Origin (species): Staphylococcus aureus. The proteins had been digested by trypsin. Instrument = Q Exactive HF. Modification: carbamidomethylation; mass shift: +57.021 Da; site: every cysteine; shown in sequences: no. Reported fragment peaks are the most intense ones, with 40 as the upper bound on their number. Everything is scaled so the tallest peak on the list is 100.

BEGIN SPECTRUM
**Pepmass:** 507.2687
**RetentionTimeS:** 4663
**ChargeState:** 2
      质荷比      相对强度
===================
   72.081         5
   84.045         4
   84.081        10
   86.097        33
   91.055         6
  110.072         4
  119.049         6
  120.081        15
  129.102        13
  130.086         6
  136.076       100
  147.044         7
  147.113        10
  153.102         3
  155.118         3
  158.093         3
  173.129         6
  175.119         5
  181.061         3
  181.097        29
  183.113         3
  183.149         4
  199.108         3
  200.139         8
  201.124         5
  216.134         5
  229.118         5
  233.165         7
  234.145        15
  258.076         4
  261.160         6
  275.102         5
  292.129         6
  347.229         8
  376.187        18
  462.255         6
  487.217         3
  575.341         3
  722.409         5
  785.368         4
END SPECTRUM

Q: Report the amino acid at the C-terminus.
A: K, lysine.

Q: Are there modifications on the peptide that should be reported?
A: No reportable modification.

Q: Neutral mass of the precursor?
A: 1012.523 Da = 2 × (m/z − 1.00728).

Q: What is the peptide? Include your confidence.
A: YQFLDLSK
Conf.: near certain, 99%

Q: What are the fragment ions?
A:
- immonium Q-NH3, 84.045
- immonium K-NH3, 84.081
- immonium L/I, 86.097
- immonium F, 120.081
- y1-H2O, 129.102
- y1-NH3, 130.086
- immonium Y, 136.076
- y1, 147.113
- internal-LS-CO, 173.129
- internal-LS-H2O, 183.113
- internal-LS, 201.124
- y2-H2O, 216.134
- internal-LD, 229.118
- internal-FL-CO, 233.165
- y2, 234.145
- internal-FL, 261.160
- b2-NH3, 275.102
- b2, 292.129
- y3, 347.229
- internal-FLD, 376.187
- y4, 462.255
- y5, 575.341
- y6, 722.409

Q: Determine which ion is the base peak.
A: At m/z 136.076 the ion is immonium Y, which denotes the immonium ion of tyrosine.

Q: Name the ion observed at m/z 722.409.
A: m/z: 722.409 | Ion: y6 | Description: the last 6 residues (FLDLSK), charge 1+

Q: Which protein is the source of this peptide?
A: Autolysin (gad, Q8GQH4), residues 101 to 108; it is shared, with other genes numbering 6.